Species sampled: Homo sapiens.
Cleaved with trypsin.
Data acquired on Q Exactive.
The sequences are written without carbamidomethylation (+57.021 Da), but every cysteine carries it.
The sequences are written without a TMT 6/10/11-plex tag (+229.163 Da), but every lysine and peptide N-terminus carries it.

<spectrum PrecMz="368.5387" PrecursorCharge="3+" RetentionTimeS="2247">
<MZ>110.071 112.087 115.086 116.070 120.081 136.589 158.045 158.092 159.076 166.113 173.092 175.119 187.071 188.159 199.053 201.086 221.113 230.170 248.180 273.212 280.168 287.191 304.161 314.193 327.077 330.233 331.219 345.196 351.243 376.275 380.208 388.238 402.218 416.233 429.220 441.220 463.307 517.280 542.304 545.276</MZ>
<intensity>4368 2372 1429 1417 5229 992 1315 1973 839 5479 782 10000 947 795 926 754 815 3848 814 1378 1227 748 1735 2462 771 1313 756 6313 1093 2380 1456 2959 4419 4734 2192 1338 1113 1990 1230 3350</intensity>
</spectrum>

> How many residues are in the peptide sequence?
Number of residues: 7.

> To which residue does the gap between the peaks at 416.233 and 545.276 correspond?
The residue mass of glutamate (E) is 129.043, which matches the gap of 129.043.

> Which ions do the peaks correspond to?
* 175.119 = y1
* 345.196 = b1
* 166.113 = y2++
* 416.233 = b2
* 230.170 = intact tag
* 545.276 = b3
* 388.238 = a2
* 314.193 = y2-NH3
* 112.087 = Imm-R-NH3
* 429.220 = y3-NH3
* 517.280 = a3
* 158.092 = y1-NH3
* 380.208 = y6++
* 542.304 = y4-NH3
* 280.168 = y4++
* 173.092 = int AE-CO
* 331.219 = y2
* 201.086 = int AE

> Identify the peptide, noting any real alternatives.
DAELDRR (confidence 0.98)

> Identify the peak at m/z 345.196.
Ion: b1. m/z: 345.196. Corresponds to the first residue (D), charge 1+.

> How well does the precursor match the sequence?
The computed m/z is 368.5384; the error is therefore +0.8 ppm.

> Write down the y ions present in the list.
y1, y2, y4 and y6.

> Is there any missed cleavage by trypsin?
Cleavage was missed after R6, for a total of 1.